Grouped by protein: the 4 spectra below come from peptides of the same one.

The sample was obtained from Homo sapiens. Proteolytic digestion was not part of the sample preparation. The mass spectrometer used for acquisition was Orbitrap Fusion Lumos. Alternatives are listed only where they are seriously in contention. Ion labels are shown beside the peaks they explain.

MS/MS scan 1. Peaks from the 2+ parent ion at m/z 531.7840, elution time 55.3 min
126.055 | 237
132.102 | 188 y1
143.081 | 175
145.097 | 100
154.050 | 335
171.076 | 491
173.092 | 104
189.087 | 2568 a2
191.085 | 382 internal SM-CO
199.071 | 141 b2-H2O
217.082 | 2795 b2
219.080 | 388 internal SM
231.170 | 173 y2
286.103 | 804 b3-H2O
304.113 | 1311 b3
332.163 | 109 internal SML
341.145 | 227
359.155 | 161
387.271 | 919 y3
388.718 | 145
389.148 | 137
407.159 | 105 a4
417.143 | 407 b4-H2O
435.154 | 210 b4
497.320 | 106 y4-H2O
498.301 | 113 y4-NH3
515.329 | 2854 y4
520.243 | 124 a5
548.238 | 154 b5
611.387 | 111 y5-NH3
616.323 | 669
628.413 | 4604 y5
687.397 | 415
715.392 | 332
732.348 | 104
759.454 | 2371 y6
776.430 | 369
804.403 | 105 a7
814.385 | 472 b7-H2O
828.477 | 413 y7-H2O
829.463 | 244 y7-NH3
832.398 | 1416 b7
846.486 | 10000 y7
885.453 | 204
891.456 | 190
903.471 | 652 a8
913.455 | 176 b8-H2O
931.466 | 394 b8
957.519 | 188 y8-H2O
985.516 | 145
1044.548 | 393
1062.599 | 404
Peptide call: SESMLQRVL 99%

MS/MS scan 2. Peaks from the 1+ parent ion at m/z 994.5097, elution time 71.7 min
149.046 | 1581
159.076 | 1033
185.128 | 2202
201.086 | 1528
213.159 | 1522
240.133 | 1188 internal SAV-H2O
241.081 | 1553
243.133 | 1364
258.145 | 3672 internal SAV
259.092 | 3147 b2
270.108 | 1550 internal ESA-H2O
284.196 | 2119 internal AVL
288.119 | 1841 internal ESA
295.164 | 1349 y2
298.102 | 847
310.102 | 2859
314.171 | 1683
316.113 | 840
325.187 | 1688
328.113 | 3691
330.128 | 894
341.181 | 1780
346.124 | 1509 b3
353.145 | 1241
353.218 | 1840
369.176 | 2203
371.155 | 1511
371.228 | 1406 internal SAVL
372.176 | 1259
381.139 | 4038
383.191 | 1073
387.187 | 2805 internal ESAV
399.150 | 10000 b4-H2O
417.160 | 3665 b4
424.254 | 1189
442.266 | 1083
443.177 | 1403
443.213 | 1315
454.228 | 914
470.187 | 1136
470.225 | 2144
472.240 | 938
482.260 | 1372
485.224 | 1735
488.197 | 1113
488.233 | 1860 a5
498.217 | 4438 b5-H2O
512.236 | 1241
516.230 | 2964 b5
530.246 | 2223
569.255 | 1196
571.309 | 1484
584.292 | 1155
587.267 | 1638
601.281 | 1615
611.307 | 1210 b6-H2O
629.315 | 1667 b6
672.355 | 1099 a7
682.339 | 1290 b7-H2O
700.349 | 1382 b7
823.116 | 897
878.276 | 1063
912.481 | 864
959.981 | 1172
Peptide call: EESAVLALY 99%

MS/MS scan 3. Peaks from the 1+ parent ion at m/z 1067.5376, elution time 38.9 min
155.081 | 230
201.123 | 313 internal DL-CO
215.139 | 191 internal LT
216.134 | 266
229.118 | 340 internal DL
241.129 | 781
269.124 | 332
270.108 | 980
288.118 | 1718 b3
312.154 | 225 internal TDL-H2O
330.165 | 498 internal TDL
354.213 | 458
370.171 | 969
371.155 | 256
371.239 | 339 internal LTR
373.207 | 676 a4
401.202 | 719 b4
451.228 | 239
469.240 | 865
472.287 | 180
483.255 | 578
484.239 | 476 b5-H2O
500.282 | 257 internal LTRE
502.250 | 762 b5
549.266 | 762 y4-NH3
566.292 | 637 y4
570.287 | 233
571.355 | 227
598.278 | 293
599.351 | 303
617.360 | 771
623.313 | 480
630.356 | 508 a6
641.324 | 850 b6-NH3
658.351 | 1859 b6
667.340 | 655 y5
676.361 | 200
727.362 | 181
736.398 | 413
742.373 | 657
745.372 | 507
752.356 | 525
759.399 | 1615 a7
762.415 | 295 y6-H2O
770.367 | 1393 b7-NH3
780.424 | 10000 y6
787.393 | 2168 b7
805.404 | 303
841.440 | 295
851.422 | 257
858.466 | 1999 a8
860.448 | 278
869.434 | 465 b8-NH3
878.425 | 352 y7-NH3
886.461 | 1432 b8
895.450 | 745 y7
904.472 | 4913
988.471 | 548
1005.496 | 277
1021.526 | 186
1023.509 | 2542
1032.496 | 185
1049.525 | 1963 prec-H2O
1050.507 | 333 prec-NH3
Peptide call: ATDLTREVY 99%

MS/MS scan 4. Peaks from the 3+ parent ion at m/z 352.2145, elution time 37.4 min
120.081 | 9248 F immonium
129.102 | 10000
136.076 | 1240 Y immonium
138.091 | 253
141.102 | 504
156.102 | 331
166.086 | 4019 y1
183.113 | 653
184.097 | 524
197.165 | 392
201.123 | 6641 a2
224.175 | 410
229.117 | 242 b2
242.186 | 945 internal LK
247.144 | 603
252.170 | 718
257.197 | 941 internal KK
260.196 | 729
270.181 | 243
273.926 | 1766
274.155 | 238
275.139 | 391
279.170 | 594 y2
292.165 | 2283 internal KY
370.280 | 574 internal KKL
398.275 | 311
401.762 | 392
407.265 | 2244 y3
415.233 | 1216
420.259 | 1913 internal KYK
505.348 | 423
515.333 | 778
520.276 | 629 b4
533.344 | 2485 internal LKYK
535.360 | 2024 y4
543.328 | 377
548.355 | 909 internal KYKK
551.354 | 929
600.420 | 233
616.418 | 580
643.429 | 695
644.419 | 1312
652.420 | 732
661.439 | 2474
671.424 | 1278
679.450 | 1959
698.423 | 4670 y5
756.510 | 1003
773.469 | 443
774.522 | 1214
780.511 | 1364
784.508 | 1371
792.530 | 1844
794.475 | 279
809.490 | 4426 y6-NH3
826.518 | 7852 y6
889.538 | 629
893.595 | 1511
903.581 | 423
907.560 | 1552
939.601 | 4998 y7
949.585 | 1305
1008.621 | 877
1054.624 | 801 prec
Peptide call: DLKYKKLF 99%

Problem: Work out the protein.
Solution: E3 ubiquitin-protein ligase UBR2 (UBR2, Q8IWV8).